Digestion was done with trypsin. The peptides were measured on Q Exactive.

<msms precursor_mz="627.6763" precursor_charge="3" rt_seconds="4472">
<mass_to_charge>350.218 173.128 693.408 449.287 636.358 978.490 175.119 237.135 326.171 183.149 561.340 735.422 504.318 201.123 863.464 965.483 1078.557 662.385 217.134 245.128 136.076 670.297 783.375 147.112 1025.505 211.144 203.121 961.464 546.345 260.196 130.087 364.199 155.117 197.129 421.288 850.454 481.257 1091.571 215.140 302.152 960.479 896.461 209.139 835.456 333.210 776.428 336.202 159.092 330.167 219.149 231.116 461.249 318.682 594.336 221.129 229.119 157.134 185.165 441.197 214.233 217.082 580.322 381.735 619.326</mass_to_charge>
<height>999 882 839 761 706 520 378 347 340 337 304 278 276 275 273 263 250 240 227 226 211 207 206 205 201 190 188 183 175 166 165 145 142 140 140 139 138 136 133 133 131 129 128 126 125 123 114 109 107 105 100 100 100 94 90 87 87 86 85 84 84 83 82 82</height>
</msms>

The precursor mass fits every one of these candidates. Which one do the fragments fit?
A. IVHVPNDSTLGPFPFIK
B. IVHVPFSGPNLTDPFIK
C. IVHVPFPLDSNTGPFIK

The answer is C, IVHVPFPLDSNTGPFIK. Matching the b and y ions to the spectrum gives 6 for A, 7 for B and 13 for C.

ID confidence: probable, 90%
Explained peaks: 147.112 (y1), 260.196 (y2), 504.318 (y4), 561.340 (y5), 662.385 (y6), 776.428 (y7), 863.464 (y8), 978.490 (y9), 1091.571 (y10), 350.218 (b3), 449.287 (b4), 546.345 (b5), 693.408 (b6), 130.087 (y1-NH3), 960.479 (y9-H2O), 961.464 (y9-NH3), 185.165 (a2), 302.152 (internal-GPF), 326.171 (internal-PLD), 336.202 (internal-VHV), 481.257 (internal-HVPF)